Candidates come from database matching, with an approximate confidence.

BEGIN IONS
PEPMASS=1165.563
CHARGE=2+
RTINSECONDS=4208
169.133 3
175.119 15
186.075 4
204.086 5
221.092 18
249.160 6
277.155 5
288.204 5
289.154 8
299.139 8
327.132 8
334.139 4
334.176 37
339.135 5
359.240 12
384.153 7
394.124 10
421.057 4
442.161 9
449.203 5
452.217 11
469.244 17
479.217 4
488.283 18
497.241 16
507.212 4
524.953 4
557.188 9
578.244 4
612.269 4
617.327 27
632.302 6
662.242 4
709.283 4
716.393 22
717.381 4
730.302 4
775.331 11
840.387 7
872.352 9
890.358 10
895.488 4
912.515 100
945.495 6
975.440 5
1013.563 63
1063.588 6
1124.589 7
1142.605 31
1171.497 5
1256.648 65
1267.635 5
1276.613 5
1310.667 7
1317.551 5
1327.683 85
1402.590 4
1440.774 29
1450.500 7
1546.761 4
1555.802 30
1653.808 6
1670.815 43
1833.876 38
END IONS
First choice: YGLYYDDLANETPVVEEALR
Est. probability: 99%
Formula: C105H156N24O36
Monoisotopic mass: 2329.1114 Da
Intensity explained: 85%
Bond coverage: 17 of 19
Protein: Cytochrome b-c1 complex subunit 7 (LOC103521458, A0A1S3DMZ0)
Position in protein: 23-42
Species: Diaphorina citri
Precursor neutral mass: 2329.111 Da
Peaks accounted for:
ion	m/z
y1	175.119
b2	221.092
internal-LY-28	249.160
internal-LY	277.155
y2	288.204
internal-YY-28	299.139
internal-YY	327.132
b3	334.176
y3	359.240
internal-YDD	394.124
internal-YYD	442.161
a4	469.244
y4	488.283
b4	497.241
internal-YDDL	507.212
internal-YYDD	557.188
y5	617.327
y6	716.393
b6	775.331
b7-18	872.352
b7	890.358
y8-17	895.488
y8	912.515
y9	1013.563
y10-18	1124.589
y10	1142.605
b10-17	1171.497
y11	1256.648
y12-17	1310.667
b11	1317.551
y12	1327.683
y13	1440.774
y14	1555.802
y15-17	1653.808
y15	1670.815
y16	1833.876

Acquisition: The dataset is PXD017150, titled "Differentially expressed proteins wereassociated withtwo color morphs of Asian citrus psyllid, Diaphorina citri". Sample origin: Diaphorina citri. The study compares protein profiles of blue and non-blue (gray and yellow) color morphs of the Asian citrus psyllid, which differ in flight capacity and in how efficiently they transmit the Huanglongbing-associated bacterium. It also asks how infection with that bacterium changes the abundance of immunity-related proteins in each morph. Proteolysis: trypsin. What were the spectra measured on? Q Exactive.